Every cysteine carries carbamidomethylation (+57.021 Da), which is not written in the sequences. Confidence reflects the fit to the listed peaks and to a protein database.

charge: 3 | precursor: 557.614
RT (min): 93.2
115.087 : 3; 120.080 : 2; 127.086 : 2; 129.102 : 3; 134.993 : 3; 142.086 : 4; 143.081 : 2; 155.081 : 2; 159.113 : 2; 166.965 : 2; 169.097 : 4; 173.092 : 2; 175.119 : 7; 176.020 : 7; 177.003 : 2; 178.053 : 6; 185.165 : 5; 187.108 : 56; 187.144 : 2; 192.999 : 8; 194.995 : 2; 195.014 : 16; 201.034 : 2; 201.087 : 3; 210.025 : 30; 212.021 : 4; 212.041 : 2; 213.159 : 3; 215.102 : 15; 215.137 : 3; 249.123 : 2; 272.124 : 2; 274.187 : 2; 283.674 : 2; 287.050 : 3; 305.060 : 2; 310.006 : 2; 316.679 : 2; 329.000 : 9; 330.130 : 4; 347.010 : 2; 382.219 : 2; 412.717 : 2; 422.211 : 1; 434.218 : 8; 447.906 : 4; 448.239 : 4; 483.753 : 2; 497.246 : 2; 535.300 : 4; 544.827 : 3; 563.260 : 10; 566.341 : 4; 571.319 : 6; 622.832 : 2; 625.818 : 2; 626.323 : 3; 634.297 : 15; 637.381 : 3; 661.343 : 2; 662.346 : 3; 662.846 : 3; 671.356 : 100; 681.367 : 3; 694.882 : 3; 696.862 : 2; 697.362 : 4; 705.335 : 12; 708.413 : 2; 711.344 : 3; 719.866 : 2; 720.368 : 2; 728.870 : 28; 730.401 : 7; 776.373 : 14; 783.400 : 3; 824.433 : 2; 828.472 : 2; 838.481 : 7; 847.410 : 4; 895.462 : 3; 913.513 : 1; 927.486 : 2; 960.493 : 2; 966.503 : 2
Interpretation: DVDPQRLAAAAECVR, probability 99%
Mods: only the fixed ones | Formula: C68H115N23O24S | Monoisotopic mass: 1669.8206 Da | Share of listed intensity explained: 64% | Bonds covered: 12 of 14 | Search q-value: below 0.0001 | Source protein: Pyochelin synthetase PchE (pchE, G3XCV2) | Location: 139-153 | Species: Pseudomonas aeruginosa | Stretches of unproven order: D1-V2, Q5-R6
Explained peaks: internal AA-CO 115.087, internal AA 143.081, internal AE-CO 173.092, y(1) 175.119, a(2) 187.108, internal AE 201.087, b(2) 215.102, internal AAE 272.124, y(2) 274.187, b(3) 330.130, internal PQR 382.219, b(7)++ 412.717, y(3) 434.218, y(12)+++ 447.906, b(8)++ 448.239, b(9)++ 483.753, internal DPQR 497.246, y(4) 563.260, internal PQRLA 566.341, y(11)++ 622.832, y(5) 634.297, internal PQRLAA 637.381, y(12)-H2O++ 662.346, y(12)-NH3++ 662.846, y(12)++ 671.356, y(6) 705.335, b(6) 711.344, y(13)-H2O++ 719.866, y(13)-H2O++ iso1 720.368, y(13)++ 728.870, y(7) 776.373, b(7) 824.433, y(8) 847.410, b(8) 895.462, y(9) 960.493, b(9) 966.503

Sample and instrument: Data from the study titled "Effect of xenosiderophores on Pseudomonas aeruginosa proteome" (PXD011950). The biological source of the sample is Pseudomonas aeruginosa PAO1. Experimental condition: strain: PAO1; material: cell lysate; medium: iron-starvation medium. Digestion of the proteins employed trypsin. The peptides were measured on Q Exactive.